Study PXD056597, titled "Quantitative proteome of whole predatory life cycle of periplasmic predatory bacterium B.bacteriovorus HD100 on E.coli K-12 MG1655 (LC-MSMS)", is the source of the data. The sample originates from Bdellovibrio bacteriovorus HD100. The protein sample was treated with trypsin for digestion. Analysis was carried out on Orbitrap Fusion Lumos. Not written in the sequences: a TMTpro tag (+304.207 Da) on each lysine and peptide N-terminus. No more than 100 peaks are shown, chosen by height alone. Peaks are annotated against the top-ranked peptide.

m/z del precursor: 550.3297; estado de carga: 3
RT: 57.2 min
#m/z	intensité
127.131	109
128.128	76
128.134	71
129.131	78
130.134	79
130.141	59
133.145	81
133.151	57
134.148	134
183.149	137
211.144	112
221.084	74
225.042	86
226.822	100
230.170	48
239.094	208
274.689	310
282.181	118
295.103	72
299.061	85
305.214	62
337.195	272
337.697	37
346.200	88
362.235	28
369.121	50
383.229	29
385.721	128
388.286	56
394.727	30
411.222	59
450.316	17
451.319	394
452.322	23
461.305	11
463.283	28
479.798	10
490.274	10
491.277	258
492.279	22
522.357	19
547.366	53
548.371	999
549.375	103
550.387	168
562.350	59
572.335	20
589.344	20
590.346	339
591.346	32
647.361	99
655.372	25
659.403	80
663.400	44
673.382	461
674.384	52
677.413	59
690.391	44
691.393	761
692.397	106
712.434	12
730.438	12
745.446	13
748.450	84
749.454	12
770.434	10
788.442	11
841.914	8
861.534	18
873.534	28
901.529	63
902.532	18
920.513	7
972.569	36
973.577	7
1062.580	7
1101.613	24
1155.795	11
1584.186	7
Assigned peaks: 451.32 is y1+; 548.37 is y2+; 274.69 is y2++; 677.41 is y3+; 748.45 is y4+; 861.53 is y5+; 479.80 is y6++; 362.24 is b1+; 491.28 is b2+; 590.35 is b3+; 691.39 is b4+; 788.44 is b5+; 901.53 is b6+; 972.57 is b7+; 1101.61 is b8+; 659.40 is y3-H2O+; 730.44 is y4-H2O+; 572.34 is b3-H2O+; 673.38 is b4-H2O+; 770.43 is b5-H2O+; 463.28 is a2+; 562.35 is a3+; 663.40 is a4+; 873.53 is a6+; 183.15 is int PL-CO; 211.14 is int PL; 282.18 is int PLA; 383.23 is int TPLA; 411.22 is int PLAE; 305.21 is whole tag; 127.13 is reporter; 128.13 is reporter; 128.13 is reporter; 129.13 is reporter; 130.13 is reporter; 130.14 is reporter; 133.15 is reporter; 133.15 is reporter; 134.15 is reporter; 452.32 is y1+ 13C; 492.28 is b2+ 13C; 549.38 is y2+ 13C; 591.35 is b3+ 13C; 674.38 is b4-H2O+ 13C; 692.40 is b4+ 13C; 749.45 is y4+ 13C; 902.53 is b6+ 13C; 973.58 is b7+ 13C
Possible identities:
#1 GEVTPLAEPK - 99%
Modified residues: only the fixed ones
Molecular formula: C62[13C]14H127N13[15N]4O22
Calculated monoisotopic mass: 1647.9693 Da
Mass error: -1.2 ppm
Intensity explained: 76%
Cleavages seen: 9 of 9
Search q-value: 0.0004
Source protein: N-acetyltransferase domain-containing protein (Bd2465, Q6MKD4)
Taxon: Bdellovibrio bacteriovorus
Order not fixed by the main ion series: none